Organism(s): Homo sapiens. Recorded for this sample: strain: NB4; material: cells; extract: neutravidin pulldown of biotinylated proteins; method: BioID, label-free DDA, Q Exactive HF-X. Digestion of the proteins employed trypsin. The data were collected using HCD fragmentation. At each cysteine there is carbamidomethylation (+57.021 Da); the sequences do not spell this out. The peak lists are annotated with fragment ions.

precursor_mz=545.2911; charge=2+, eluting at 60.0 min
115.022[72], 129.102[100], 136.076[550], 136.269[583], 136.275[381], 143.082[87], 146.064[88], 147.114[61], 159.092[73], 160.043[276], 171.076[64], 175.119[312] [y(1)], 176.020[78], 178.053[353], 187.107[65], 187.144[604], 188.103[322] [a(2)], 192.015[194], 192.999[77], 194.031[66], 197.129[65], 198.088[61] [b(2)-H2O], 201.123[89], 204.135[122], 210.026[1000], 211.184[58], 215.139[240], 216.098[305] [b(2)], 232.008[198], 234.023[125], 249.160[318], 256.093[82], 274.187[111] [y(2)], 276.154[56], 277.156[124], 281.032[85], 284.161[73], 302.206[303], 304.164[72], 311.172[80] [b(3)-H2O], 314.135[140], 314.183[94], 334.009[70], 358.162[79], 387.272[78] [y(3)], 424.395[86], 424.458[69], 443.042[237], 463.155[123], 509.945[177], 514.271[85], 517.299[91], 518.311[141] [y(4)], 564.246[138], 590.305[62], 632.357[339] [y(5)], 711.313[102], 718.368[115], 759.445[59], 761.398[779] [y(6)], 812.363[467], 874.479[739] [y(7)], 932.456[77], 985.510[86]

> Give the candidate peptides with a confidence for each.
NTLENMLVR
Estimated confidence: almost certain, 99%

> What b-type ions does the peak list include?
b2.

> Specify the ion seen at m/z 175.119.
The peak at m/z 175.119 belongs to y(1), i.e. the last residue (R), charge 1+.

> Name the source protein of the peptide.
Zinc finger MYM-type protein 2 (ZMYM2, Q9UBW7), residues 1349 to 1357.